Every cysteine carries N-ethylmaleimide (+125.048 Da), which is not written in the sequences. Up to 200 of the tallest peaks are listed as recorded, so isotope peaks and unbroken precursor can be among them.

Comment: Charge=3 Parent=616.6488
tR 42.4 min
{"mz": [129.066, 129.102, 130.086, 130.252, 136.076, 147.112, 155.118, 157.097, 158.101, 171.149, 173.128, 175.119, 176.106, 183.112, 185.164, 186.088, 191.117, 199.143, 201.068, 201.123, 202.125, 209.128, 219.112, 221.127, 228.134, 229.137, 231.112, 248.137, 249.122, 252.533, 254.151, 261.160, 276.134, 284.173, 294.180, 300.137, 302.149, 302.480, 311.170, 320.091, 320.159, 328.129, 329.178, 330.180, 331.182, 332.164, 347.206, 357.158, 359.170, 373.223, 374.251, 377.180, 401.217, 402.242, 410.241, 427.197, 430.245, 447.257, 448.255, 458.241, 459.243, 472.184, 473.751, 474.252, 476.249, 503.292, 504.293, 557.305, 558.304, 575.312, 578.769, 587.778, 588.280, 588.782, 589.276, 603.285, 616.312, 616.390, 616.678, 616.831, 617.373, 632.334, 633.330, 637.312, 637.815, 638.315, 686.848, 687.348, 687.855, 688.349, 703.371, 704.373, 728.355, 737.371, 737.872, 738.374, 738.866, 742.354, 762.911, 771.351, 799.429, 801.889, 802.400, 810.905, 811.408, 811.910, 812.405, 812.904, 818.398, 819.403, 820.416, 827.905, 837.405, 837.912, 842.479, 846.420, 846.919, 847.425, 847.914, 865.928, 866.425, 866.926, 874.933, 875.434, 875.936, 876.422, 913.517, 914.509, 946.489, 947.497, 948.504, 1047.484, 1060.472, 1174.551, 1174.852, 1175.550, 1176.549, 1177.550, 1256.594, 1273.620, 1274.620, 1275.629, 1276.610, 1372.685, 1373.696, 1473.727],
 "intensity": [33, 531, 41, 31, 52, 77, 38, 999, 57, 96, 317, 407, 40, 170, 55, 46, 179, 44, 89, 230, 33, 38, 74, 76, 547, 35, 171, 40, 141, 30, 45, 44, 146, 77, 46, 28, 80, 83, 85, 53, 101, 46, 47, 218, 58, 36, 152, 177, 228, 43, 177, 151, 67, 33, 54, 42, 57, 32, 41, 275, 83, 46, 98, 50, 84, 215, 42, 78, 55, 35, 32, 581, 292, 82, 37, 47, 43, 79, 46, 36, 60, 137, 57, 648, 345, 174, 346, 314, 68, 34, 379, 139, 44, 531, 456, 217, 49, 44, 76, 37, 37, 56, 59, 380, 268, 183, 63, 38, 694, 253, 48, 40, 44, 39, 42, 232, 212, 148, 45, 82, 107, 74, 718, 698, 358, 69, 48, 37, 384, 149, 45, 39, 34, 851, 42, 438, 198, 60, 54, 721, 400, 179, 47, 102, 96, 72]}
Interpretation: VGAFTVVCKDAEEAKR
Reliability: high
Formula: C80H130N22O26S; Calculated mass: 1846.9247 Da; Precursor mass error: -0.1 ppm; Share of listed intensity explained: 85%; Cleavages seen: 14 of 15; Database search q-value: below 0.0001; From protein: Aspartate aminotransferase, mitochondrial (Got2, P00507); Protein positions: 288-303; Taxon: Rattus norvegicus; Measured neutral mass: 1846.925 Da; Order not fixed by the main ion series: A14-K15
Peaks accounted for:
internal GA	129.066
a2	129.102
b2	157.097
b2 M+1	158.101
internal VV-CO	171.149
internal TV-CO	173.128
y1	175.119
internal TV-H2O	183.112
internal AF-CO	191.117
internal VV	199.143
internal TV	201.123
internal TV M+1	202.125
internal AF	219.112
internal FT-CO	221.127
b3	228.134
b3 M+1	229.137
internal FT-H2O	231.112
internal FT	249.122
internal GAF	276.134
internal VC-CO	300.137
internal AFT-H2O	302.149
internal AFT	320.159
internal VC	328.129
internal CK	357.158
y3	374.251
internal GAFT	377.180
internal VVC	427.197
internal FTVV	447.257
a5	448.255
b5-H2O	458.241
b5-H2O M+1	459.243
internal CKD	472.184
y8++	473.751
y8++ M+1	474.252
b5	476.249
y4	503.292
y4 M+1	504.293
b6-H2O	557.305
b6-H2O M+1	558.304
b6	575.312
y9-H2O++	578.769
y9++	587.778
y9++ M+1	588.280
y9++ M+2	588.782
y5	632.334
y10++	637.312
y10++ M+1	637.815
y10++ M+2	638.315
y11++	686.848
y11++ M+1	687.348
y11++ M+2	687.855
y6	703.371
y6 M+1	704.373
y12++	737.371
y12++ M+1	737.872
y12++ M+2	738.374
y13++	810.905
y13++ M+1	811.408
y13++ M+2	811.910
y13++ M+3	812.405
y7	818.398
y7 M+1	819.403
b15++	837.405
b15++ M+1	837.912
y14++	846.420
y14++ M+1	846.919
y14++ M+2	847.425
y15-H2O++	865.928
y15-NH3++	866.425
y15-NH3++ M+1	866.926
y15++	874.933
y15++ M+1	875.434
y15++ M+2	875.936
y8	946.489
y8 M+1	947.497
y8 M+2	948.504
y9	1174.551
y9 M+1	1175.550
y9 M+2	1176.549
y9 M+3	1177.550
y10-NH3	1256.594
y10	1273.620
y10 M+1	1274.620
y10 M+2	1275.629
y11	1372.685
y11 M+1	1373.696
y12	1473.727

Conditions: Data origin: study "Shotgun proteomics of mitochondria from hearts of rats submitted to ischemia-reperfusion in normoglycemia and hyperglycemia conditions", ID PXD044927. Derived from Rattus norvegicus. The sample: material: cardiac mitochondria; treatment: ex vivo ischemia-reperfusion; medium: hyperglycemic Krebs-Henseleit buffer. The digestion used trypsin. The instrument used was Q Exactive HF.